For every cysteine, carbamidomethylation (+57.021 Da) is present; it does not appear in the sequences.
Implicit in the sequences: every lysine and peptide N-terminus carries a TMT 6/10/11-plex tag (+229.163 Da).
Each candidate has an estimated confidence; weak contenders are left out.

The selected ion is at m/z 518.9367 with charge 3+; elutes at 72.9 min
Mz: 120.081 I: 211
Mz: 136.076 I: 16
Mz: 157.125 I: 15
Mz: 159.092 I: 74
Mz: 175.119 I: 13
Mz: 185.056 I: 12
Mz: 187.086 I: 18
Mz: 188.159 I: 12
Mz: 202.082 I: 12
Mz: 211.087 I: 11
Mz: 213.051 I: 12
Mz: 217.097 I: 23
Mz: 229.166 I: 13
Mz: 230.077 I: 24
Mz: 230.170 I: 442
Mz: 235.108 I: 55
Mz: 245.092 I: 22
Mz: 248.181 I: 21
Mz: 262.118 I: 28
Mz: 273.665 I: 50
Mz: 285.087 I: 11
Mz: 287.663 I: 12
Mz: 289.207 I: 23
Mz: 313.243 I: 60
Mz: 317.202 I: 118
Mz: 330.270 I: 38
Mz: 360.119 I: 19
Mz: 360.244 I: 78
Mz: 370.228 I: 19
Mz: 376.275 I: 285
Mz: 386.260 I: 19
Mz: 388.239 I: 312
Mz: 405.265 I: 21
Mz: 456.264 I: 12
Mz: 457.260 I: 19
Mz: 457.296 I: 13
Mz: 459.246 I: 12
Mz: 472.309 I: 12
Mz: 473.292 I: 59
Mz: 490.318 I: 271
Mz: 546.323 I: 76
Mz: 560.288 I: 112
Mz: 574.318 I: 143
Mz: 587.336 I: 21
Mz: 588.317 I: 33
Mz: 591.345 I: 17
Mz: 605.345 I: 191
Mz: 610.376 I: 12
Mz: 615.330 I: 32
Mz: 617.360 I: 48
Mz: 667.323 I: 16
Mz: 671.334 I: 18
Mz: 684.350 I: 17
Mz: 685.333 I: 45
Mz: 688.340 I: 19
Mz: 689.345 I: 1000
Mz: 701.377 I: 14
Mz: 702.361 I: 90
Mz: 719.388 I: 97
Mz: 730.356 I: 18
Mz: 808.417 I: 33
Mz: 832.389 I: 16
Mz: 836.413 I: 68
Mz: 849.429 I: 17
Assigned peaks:
* 376.275 = y1
* 490.318 = y2
* 605.345 = y3
* 719.388 = y4
* 317.202 = b1
* 388.239 = b2
* 574.318 = b3
* 689.345 = b4
* 836.413 = b5
* 472.309 = y2-H2O
* 473.292 = y2-NH3
* 587.336 = y3-H2O
* 588.317 = y3-NH3
* 701.377 = y4-H2O
* 702.361 = y4-NH3
* 849.429 = y5-NH3
* 370.228 = b2-H2O
* 671.334 = b4-H2O
* 289.207 = a1
* 360.244 = a2
* 546.323 = a3
* 808.417 = a5
* 202.082 = internal ND-CO
* 230.077 = internal ND
* 262.118 = internal FN
* 120.081 = immonium F
* 159.092 = immonium W
* 230.170 = cleaved tag
Proposed peptides:
#1 SAWDFNDNK - very strong
Modifications: only the fixed ones | Formula: C64[13C]8H105N15[15N]2O21 | Calculated mass: 1553.7880 Da | Backbone bonds with an ion: 8 of 8 | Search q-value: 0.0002 | Neutral mass: 1553.788 Da | Peptide ends: one end was not made by the enzyme | Residues whose order the peaks leave open: none

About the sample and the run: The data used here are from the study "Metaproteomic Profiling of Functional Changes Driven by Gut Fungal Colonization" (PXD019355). Organism(s): Mus musculus. Experimental condition: material: jejunal tissue. Digestion was done with trypsin. Fragmentation was carried out by HCD, with Orbitrap Fusion Lumos as the instrument.